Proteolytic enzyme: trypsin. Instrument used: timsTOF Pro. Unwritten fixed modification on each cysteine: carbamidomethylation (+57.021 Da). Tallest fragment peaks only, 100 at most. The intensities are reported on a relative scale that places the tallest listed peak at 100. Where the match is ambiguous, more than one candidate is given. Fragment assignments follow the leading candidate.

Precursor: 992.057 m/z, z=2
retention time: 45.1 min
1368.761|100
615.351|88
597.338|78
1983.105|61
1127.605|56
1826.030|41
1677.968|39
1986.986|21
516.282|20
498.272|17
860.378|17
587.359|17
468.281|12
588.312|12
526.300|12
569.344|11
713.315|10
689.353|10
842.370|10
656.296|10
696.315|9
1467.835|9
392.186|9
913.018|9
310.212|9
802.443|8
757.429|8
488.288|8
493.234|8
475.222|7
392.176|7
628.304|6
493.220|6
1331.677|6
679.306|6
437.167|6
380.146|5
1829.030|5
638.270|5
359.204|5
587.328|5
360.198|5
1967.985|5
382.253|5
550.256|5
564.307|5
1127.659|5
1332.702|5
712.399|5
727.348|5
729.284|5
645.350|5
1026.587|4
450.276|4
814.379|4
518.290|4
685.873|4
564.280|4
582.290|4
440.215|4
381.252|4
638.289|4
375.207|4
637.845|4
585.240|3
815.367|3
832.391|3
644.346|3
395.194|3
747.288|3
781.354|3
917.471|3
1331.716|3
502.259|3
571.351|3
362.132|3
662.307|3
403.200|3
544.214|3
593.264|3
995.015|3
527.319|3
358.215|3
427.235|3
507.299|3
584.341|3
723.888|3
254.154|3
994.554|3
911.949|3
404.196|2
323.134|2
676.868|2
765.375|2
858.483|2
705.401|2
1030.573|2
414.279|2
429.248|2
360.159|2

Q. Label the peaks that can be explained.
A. y6 at 587.328 | y7 at 644.346 | y8 at 757.429 | y11 at 1026.587 | y12 at 1127.659 | y15 at 1368.761 | y16 at 1467.835 | y18 at 1677.968 | y19^2 at 913.018 | b4 at 403.200 | b5 at 516.282 | b6 at 615.351 | b7 at 712.399 | b12 at 1127.605 | b5-H2O at 498.272 | b6-H2O at 597.338 | a5 at 488.288 | a6 at 587.359 | precursor at 1983.105 | int(PLV) at 310.212 | int(FPL) at 358.215

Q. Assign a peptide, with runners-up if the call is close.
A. ASFPLVPGSTIGVLGGGQLGR
ID confidence: high, 99%